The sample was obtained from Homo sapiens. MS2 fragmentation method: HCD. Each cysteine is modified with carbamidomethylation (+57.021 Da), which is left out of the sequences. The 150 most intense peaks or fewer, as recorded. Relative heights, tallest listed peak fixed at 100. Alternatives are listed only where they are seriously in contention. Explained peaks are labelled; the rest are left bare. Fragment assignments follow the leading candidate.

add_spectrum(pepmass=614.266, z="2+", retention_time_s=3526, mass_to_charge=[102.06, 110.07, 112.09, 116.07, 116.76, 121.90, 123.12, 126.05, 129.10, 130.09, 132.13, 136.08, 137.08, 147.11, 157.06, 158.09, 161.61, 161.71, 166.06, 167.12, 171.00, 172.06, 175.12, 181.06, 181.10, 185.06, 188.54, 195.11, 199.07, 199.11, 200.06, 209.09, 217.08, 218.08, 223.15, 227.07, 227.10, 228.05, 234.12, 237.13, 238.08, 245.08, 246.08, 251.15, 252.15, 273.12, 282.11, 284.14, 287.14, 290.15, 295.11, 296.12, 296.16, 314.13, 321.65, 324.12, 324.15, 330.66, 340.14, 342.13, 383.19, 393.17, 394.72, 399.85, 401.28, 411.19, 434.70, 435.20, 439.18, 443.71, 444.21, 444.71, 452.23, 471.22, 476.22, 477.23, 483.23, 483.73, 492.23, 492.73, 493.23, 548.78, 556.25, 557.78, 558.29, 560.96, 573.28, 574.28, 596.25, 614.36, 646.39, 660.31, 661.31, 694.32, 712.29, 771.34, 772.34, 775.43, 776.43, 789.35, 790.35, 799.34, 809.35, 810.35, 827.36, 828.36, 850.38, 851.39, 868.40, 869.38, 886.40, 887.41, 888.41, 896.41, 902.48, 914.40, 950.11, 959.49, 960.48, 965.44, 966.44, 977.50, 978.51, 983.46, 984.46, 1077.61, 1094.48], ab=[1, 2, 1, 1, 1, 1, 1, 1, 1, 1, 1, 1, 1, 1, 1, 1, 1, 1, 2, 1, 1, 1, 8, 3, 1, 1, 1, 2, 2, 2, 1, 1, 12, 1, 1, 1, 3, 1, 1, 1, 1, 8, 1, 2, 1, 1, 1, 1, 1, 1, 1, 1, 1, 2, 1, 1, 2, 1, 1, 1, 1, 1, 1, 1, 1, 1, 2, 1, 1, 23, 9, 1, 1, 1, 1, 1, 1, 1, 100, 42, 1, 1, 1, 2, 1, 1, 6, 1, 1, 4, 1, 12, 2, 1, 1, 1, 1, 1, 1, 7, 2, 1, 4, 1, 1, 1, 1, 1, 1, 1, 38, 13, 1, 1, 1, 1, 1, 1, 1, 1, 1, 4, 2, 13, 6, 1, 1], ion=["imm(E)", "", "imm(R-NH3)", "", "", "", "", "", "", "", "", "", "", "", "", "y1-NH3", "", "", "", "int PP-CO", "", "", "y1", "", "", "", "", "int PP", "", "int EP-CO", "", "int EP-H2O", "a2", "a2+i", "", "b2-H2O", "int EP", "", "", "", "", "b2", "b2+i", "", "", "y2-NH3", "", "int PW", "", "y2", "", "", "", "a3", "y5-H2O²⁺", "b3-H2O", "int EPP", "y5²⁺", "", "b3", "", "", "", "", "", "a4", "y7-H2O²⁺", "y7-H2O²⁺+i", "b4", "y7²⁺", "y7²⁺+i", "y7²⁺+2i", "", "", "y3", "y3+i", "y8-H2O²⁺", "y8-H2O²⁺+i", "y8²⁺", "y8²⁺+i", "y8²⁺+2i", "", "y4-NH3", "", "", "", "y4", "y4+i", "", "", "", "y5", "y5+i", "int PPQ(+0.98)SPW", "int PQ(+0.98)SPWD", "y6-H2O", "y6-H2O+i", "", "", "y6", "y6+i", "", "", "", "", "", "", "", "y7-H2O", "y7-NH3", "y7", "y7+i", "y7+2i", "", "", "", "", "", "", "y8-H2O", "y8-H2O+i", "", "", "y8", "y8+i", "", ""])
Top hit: DEPPQ(+0.98)SPWDR
Est. probability: 99%
Modifications: deamidation on Q5 | Theoretical neutral mass: 1226.5204 Da | Matched intensity: 88% | Bonds covered: 8 of 9 | Measured neutral mass: 1226.517 Da | Residues the ladder does not order: D1-E2